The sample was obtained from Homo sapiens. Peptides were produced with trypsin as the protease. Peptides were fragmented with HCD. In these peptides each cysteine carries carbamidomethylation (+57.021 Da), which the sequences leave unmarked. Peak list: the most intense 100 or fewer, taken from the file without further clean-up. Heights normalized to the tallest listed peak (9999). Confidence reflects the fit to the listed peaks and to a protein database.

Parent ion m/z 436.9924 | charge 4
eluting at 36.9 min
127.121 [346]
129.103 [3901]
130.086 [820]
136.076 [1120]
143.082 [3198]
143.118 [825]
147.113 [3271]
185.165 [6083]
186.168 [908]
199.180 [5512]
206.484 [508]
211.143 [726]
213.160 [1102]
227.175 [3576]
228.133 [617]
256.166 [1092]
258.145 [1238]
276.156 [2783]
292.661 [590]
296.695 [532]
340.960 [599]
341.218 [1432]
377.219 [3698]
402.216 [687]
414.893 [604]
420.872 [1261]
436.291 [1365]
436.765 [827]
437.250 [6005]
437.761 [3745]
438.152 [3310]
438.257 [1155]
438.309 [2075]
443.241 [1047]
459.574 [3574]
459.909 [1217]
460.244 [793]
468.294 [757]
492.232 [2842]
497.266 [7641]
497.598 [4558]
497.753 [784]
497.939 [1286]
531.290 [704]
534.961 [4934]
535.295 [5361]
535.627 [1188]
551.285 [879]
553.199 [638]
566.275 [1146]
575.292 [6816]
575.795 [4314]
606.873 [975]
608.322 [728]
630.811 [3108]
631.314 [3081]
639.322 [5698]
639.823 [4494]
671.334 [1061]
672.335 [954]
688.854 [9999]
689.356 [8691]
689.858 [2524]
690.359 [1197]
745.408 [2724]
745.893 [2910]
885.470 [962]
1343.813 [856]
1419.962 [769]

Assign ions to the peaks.
y1+ = 147.113; y2+ = 276.156; y4+ = 492.232; y9++ = 575.292; y10++ = 639.322; y11++ = 688.854; y11+++ = 459.574; y12+++ = 497.266; y13+++ = 534.961; b1+ = 143.082; b2+ = 256.166; y1-H2O+ = 129.103; y1-NH3+ = 130.086; y2-H2O+ = 258.145; y8-H2O++ = 497.753; y10-NH3++ = 630.811; internal-LV-CO = 185.165; internal-LL-CO = 199.180; internal-LV = 213.160; internal-LL = 227.175; internal-VQ = 228.133; internal-LVQ = 341.218; internal-LV-CO isotope = 186.168; y11+++ isotope = 459.909; y11+++ 2nd isotope = 460.244; y12+++ isotope = 497.598; y13+++ isotope = 535.295; y13+++ 2nd isotope = 535.627; y9++ isotope = 575.795; y10-NH3++ isotope = 631.314; y10++ isotope = 639.823; y11++ isotope = 689.356; y11++ 2nd isotope = 689.858; y11++ 3rd isotope = 690.359

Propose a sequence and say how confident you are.
[Carbamyl]-VLLVQHQRVHSEEK
Posterior probability: 0.99

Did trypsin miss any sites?
Missed cleavages: 1; C-terminal to R8.

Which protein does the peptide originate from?
Zinc finger protein 275 (ZNF275, Q9NSD4), residues 114 to 127.

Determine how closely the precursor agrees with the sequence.
The error is +1.4 ppm, given a calculated m/z of 436.9918.